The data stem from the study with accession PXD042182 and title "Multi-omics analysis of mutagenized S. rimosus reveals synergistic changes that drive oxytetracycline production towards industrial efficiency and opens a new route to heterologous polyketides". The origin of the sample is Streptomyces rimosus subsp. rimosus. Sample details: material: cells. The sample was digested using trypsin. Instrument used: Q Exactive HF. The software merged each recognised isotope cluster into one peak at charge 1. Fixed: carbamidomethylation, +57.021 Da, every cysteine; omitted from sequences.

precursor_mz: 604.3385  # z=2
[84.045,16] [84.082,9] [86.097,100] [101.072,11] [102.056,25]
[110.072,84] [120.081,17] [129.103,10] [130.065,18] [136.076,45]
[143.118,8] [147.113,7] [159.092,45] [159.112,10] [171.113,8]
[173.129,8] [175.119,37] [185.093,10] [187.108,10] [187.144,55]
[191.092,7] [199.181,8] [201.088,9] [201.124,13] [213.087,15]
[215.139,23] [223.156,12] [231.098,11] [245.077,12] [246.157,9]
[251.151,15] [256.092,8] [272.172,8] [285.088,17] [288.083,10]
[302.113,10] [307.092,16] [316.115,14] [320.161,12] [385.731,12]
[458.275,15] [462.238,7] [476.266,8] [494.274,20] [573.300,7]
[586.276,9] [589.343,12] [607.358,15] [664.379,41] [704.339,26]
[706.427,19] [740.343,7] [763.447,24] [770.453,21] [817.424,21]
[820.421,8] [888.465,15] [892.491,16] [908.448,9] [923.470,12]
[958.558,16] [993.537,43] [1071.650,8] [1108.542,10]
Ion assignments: 175.119 -> y1 +R, 494.274 -> y4 +GYV, 607.358 -> y5 +L, 664.379 -> y6 +G, 763.447 -> y7 +V, 892.491 -> y8 +E, 993.537 -> y9 +T, 215.139 -> b2 +TL, 476.266 -> y4-H2O, 187.144 -> a2, 320.161 -> internal GYV, 84.045 -> Imm-E-H2O, 86.097 -> Imm-L/I, 102.056 -> Imm-E, 136.076 -> Imm-Y
Match: TLTEVGLGYVR
Certainty: 99%
Modified residues: none; Formula: C54H90N14O17; Monoisotopic mass: 1206.6608 Da; Cleavages seen: 7 of 10; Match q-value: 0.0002; Source protein: UvrABC system protein A (uvrA4, A0ABY3Z8P0); Species: Streptomyces rimosus